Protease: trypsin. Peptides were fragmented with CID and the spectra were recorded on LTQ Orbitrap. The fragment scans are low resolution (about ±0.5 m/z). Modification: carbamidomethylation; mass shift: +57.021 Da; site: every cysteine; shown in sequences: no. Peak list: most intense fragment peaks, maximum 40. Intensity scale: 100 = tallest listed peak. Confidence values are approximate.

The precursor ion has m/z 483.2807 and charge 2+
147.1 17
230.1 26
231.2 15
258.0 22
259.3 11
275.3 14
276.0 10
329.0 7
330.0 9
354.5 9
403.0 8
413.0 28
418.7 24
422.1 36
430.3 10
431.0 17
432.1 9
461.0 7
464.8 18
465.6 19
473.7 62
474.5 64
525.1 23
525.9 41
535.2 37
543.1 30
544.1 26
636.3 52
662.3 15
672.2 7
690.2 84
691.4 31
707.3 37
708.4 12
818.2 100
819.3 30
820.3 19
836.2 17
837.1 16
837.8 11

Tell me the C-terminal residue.
Lysine (K).

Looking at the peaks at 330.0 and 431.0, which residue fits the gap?
Spacing 101.0 -> threonine (T), residue mass 101.0.

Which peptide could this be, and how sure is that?
(pyro)-QFATLFKK (confident, 99%)

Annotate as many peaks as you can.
{"precursor-H2O²⁺": 474.5, "y5": 636.3, "y6": 707.3, "y4": 535.2, "y3": 422.1, "b4-H2O": 413.0, "y2-NH3": 258.0, "y1": 147.1, "b4": 431.0, "y2": 275.3, "y6 isotope": 708.4, "b3": 330.0}

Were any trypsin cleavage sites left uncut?
1 skipped, after K7.

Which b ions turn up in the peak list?
b3 and b4.

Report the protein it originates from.
Small ribosomal subunit protein uS4 (rpsD, A0A2T5IR70), residues 67 to 74.

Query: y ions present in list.
y1, y2, y3, y4, y5 and y6.